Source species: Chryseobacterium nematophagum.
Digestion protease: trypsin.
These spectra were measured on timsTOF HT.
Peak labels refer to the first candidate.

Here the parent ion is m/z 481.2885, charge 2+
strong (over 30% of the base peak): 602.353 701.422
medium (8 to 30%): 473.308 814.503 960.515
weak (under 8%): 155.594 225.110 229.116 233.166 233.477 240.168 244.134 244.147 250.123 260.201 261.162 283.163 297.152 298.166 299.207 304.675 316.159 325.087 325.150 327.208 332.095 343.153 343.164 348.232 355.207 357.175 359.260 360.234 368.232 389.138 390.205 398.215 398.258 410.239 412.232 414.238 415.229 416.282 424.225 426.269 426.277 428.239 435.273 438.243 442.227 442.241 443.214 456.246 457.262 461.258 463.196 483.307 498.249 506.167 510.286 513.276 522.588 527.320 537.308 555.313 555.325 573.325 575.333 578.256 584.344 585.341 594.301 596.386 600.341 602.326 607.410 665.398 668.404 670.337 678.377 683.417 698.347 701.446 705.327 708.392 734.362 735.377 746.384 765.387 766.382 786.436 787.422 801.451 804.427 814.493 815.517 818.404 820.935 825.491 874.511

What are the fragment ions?
233.166 a2, 260.201 y2, 261.162 b2, 343.164 internal VEGG, 359.260 y3, 360.234 b3, 416.282 y4, 473.308 y5, 584.344 y6-H2O, 602.353 y6, 683.417 y7-H2O, 701.422 y7, 814.503 y8

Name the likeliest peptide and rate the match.
FIVEGGVLK
Est. probability: 0.99

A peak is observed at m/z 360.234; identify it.
m/z 360.234 is due to b3, that is, the first 3 residues (FIV), charge 1+.